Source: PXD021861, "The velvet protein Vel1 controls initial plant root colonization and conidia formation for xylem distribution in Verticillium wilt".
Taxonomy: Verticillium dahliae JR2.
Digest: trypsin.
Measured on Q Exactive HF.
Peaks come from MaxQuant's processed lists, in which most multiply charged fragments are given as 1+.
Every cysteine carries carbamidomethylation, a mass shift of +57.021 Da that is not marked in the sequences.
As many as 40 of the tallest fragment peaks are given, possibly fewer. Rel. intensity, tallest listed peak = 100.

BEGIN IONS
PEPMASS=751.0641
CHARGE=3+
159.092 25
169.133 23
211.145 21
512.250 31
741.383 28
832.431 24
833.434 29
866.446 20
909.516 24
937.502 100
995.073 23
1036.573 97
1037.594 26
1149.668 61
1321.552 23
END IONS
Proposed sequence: DVLRQEPVVLPLWDPM[+15.9949]GSLA (prob. 60%) or something else (prob. 40%)
Neutral mass: 2250.170 Da
Assigned peaks:
741.383 b(6)
937.502 b(8)
1036.573 b(9)
1149.668 b(10)
909.516 a(8)
211.145 int(LP)
512.250 int(PLWD)
159.092 Imm-W